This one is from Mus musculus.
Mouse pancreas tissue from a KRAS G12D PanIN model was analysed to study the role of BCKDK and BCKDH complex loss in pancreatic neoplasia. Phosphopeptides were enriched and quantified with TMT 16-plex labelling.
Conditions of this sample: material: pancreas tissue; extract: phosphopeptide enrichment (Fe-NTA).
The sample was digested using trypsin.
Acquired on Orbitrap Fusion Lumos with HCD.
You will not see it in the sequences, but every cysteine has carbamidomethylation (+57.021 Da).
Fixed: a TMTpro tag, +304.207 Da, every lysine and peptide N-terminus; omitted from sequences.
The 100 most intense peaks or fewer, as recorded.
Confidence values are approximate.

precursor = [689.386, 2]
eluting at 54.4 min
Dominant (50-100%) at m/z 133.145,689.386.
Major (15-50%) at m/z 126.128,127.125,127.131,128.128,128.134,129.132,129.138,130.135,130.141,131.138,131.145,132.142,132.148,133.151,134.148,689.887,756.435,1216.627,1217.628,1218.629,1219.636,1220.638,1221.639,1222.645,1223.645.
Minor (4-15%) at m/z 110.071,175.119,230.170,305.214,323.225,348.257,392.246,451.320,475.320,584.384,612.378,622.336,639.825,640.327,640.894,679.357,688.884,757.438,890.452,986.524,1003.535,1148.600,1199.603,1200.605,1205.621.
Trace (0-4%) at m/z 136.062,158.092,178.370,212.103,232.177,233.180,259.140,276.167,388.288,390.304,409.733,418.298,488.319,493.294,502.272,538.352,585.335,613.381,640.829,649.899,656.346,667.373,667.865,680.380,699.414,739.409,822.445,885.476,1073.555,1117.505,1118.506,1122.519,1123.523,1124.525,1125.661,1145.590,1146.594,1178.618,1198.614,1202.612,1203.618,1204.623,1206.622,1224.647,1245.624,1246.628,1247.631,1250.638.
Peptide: STEGPNLVTR 0.99
Backbone bonds with an ion: 8 of 9
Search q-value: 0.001
Organism: Mus musculus
Measured neutral mass: 1376.757 Da
Specificity: one end was not made by the enzyme
Assignments: prec++ (689.386), tag reporter (133.145), tag reporter (129.132), tag reporter (128.128), tag reporter (131.138), tag reporter (127.131), tag reporter (132.142), tag reporter (129.138), tag reporter (126.128), tag reporter (130.135), tag reporter (134.148), tag reporter (132.148), tag reporter (131.145), tag reporter (128.134), y(7) (756.435), tag reporter (133.151), prec++ iso1 (689.887), tag reporter (127.125), tag reporter (130.141), y(1) (175.119), b(6) (890.452), b(3) (622.336), cleaved tag (305.214), b(4) (679.357), b(1) (392.246), y(9) (986.524), b(7) (1003.535), y(7) iso1 (757.438), y(6) (699.414), y(2)-NH3 (259.140), y(8) (885.476), y(5)-NH3 (585.335), y(2) (276.167), prec-H2O++ (680.380), y(7)-NH3 (739.409), y(4) (488.319), b(2) (493.294), y(1)-NH3 (158.092)